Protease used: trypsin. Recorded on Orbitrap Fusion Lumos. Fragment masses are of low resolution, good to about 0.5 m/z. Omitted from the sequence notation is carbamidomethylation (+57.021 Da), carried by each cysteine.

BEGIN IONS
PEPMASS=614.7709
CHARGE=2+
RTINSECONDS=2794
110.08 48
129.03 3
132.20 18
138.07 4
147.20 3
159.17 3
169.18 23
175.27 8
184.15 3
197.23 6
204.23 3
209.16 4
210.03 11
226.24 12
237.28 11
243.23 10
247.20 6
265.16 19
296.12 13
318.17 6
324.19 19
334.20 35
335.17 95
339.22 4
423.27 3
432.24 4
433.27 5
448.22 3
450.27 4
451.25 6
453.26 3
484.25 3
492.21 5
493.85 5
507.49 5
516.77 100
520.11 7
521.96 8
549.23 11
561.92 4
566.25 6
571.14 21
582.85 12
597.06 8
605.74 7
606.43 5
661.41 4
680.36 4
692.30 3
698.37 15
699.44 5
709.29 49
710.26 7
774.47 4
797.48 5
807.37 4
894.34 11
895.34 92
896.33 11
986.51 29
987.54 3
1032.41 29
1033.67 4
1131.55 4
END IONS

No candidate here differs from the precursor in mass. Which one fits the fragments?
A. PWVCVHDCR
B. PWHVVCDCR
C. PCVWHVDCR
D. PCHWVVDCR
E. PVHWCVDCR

(E)
In terms of matched b and y ions, the counts are 7 for A, 8 for B, 8 for C, 9 for D and 16 for E.

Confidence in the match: confident, 99%
Fragment ions: 175.27 y1, 335.17 y2, 450.27 y3, 549.23 y4, 709.29 y5, 895.34 y6, 1032.41 y7, 516.77 y7(2+), 1131.55 y8, 566.25 y8(2+), 197.23 b2, 334.20 b3, 680.36 b5, 894.34 b7, 318.17 y2-17, 432.24 y3-18, 692.30 y5-17, 169.18 a2, 605.74 parent-18(2+), 110.08 H immonium, 159.17 W immonium, 710.26 y5 iso1, 896.33 y6 iso1